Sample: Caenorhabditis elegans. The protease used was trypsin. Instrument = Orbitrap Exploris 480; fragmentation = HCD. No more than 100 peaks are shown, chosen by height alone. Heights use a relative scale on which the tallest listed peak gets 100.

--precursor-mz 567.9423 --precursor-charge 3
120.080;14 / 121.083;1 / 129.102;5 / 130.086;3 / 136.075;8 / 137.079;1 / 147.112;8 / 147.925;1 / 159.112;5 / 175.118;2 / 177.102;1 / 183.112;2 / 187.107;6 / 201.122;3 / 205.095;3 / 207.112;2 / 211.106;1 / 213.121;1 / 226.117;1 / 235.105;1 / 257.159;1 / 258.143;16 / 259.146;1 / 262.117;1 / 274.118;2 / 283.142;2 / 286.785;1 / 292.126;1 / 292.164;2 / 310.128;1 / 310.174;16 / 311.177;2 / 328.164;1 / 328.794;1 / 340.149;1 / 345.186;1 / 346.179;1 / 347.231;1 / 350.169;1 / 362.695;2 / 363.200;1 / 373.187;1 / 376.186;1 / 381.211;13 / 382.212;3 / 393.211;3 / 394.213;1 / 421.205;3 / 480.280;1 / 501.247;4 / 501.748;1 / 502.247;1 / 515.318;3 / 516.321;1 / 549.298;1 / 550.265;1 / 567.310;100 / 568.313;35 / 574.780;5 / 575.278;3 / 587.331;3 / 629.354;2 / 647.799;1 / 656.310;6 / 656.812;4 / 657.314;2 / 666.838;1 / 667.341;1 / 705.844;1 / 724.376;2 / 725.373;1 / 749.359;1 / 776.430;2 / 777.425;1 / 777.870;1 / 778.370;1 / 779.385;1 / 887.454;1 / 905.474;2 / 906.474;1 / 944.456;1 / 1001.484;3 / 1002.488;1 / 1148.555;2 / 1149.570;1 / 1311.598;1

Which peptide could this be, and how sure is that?
FGSVYFGGYHGNAAVR
Match confidence: 99%

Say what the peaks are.
y1 at 175.118, y6 at 587.331, y7 at 724.376, y7^2 at 362.695, y8 at 887.454, y9 at 944.456, y10 at 1001.484, y10^2 at 501.247, y11 at 1148.555, y11^2 at 574.780, y12 at 1311.598, y12^2 at 656.310, y13^2 at 705.844, y14^2 at 749.359, y15^2 at 777.870, b2 at 205.095, b3 at 292.126, y2-17 at 257.159, y12-17^2 at 647.799, b3-18 at 274.118, b4-18 at 373.187, a2 at 177.102, int. FGG at 262.117, int. SVY at 350.169, immonium F at 120.080, immonium Y at 136.075, immonium F isotope at 121.083, immonium Y isotope at 137.079, y7^2 isotope at 363.200, y10^2 isotope at 501.748, y10^2 2nd isotope at 502.247, y11^2 isotope at 575.278, y12^2 isotope at 656.812, y12^2 2nd isotope at 657.314, y7 isotope at 725.373, y15^2 isotope at 778.370, y10 isotope at 1002.488

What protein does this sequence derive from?
Kinase suppressor of Ras B (ksr-2, G5EDA5), residues 259 to 274.

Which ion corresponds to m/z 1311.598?
m/z 1311.598 is identified as y12, representing the last 12 residues (YFGGYHGNAAVR), charge 1+.